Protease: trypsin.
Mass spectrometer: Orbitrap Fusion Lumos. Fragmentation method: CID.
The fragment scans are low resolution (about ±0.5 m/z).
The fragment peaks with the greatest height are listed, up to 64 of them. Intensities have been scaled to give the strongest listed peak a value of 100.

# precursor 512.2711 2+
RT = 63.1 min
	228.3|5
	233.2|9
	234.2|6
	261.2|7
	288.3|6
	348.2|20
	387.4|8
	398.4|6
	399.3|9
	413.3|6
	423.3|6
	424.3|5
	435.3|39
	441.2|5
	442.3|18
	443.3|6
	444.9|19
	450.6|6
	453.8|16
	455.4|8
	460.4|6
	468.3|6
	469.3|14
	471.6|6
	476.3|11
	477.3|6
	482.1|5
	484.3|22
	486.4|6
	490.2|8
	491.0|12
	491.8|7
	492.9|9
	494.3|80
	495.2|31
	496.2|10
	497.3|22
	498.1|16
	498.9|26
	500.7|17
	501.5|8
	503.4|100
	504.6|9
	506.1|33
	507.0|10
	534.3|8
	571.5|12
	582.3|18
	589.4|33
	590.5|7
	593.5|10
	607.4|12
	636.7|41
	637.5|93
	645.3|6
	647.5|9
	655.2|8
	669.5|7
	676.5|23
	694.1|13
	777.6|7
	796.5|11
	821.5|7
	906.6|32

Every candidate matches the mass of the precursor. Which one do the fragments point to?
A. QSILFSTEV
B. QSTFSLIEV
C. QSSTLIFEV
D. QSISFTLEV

Choice A (QSILFSTEV).

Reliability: 95%
Interpreted peaks:
* 348.2 = y3
* 435.3 = y4
* 582.3 = y5
* 442.3 = b4
* 589.4 = b5
* 676.5 = b6
* 777.6 = b7
* 906.6 = b8
* 571.5 = b5-H2O
* 503.4 = prec-H2O++
* 443.3 = b4 M+1
* 590.5 = b5 M+1